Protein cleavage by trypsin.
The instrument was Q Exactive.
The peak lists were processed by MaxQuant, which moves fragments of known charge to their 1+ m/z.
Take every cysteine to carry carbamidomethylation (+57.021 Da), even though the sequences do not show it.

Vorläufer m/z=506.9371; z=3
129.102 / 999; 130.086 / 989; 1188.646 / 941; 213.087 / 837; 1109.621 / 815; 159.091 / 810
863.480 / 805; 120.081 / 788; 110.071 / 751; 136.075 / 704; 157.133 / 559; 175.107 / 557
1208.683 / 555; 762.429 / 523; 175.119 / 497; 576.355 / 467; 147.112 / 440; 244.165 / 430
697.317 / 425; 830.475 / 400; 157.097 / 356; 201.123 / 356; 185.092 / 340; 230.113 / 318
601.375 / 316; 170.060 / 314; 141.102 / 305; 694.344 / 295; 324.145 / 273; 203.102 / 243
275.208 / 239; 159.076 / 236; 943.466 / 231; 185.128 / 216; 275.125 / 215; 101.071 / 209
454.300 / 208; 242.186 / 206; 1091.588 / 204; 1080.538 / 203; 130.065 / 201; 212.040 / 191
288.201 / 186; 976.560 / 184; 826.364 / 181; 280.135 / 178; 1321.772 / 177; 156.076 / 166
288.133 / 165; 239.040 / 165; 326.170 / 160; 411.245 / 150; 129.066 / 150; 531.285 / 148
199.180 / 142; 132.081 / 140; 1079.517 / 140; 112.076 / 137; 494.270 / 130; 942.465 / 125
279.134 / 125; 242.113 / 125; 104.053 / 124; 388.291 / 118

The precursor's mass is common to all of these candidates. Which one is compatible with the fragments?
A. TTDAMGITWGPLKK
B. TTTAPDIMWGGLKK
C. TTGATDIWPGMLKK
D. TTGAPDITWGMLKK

D (TTGAPDITWGMLKK). The number of matched b and y ions is 4 for A, 4 for B, 7 for C and 10 for D.

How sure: 99%
Ions assigned:
104.053 imm M
129.102 y1-H2O
130.086 y1-NH3
147.112 y1
159.091 imm W
175.107 a2
185.092 b2-H2O
203.102 b2
230.113 internal-TGA
242.113 b3-H2O
275.208 y2
326.170 internal-PDI
388.291 y3
576.355 y5
762.429 y6
863.480 y7
976.560 y8
1091.588 y9
1188.646 y10